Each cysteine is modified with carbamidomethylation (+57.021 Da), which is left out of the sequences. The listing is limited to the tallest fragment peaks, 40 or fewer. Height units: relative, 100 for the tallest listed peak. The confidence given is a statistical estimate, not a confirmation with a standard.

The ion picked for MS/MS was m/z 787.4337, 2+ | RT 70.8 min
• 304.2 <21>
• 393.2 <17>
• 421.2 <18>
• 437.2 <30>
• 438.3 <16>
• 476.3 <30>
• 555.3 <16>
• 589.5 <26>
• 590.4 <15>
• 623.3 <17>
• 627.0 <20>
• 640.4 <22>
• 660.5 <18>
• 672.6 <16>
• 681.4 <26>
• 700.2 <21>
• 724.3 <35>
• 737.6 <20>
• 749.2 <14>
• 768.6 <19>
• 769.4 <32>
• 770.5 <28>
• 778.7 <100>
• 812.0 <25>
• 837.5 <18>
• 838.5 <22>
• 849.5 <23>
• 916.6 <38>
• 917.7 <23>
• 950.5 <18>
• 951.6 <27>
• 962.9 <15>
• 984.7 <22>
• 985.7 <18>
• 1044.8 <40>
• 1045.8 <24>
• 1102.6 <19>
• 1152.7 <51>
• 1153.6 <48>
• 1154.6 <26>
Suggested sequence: VLTGTWQGAAIMVAR
Est. probability: 0.99
Not ruled out: none
Elemental formula: C70H116N20O19S
Calculated mass: 1572.8446 Da
Precursor error: +5.2 ppm
Backbone bonds with an ion: 6 of 14
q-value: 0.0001
Protein's organism: Cutibacterium granulosum
Neutral mass: 1572.853 Da
Residues whose order the peaks leave open: V1-L2, T3-T5, Q7-A9, M12-R15
Fragment ions:
778.7: prec-H2O++
916.6: y9
769.4: b7-NH3
476.3: y4
681.4: y13++
589.5: y5
917.7: y9 isotope
640.4: b6-H2O
768.6: b7-H2O
1102.6: y10
660.5: y6

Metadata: Sample organism: Cutibacterium granulosum DSM 20700. The peptides result from digestion with trypsin. Which instrument and fragmentation? Orbitrap Fusion Lumos and CID. Fragment masses are of low resolution, good to about 0.5 m/z.